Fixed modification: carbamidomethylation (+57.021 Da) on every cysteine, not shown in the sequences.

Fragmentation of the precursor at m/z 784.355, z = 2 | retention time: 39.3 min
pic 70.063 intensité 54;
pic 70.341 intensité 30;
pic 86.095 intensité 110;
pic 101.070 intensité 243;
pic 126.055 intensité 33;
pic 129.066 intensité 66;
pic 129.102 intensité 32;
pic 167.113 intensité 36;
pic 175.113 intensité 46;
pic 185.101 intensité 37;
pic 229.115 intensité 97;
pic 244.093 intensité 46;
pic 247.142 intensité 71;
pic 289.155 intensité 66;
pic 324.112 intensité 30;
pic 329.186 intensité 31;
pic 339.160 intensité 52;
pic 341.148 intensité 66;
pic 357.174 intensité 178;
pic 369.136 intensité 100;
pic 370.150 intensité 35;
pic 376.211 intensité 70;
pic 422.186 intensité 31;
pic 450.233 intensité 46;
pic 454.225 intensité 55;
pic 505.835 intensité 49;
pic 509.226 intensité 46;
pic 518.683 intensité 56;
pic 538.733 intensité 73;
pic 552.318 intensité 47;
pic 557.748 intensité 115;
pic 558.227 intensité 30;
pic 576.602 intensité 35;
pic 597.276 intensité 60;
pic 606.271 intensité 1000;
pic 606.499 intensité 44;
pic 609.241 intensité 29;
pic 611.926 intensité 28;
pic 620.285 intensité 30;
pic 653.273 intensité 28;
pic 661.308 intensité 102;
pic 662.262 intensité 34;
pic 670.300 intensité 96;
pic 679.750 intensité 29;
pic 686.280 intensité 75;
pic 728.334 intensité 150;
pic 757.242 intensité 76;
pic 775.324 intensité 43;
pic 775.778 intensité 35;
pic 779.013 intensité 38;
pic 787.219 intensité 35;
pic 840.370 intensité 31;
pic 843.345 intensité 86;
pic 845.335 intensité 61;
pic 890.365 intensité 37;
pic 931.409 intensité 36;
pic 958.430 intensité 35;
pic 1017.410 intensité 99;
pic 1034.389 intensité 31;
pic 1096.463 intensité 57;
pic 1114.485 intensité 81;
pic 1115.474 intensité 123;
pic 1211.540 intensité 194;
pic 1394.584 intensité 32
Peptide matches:
1. LDQPPSSDYFENR (very high, 99%)
Formula: C68H98N18O25; Calculated monoisotopic mass: 1566.6951 Da; Explained intensity: 58%; Source protein: Uncharacterized protein (L484_013688, W9R1H4); Protein positions: 104-116; Residues the ladder does not order: L1-D2, Y9-R13
Assignments: y5 728.334, y6++ 422.186, y8 1017.410, y8++ 509.226, y9 1114.485, y9++ 557.748, y10 1211.540, y10++ 606.271, y11++ 670.300, b2 229.115, b3 357.174, b4 454.225, b8 840.370, y9-H2O 1096.463, y10-H2O++ 597.276, b3-H2O 339.160, a3 329.186, int. DQ 244.093, int. DQP 341.148, imm. P 70.063, imm. L/I 86.095, imm. Q 101.070

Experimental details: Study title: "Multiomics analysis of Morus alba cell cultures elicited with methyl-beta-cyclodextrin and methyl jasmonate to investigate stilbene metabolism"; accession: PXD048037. The sample was sourced from Morus alba. Experimental condition: material: suspension culture cells; extract: total protein, phenol extraction, tryptic digest. Proteolysis was carried out with trypsin. MS instrument: 6550 iFunnel Q-TOF LC/MS | fragmentation: CID.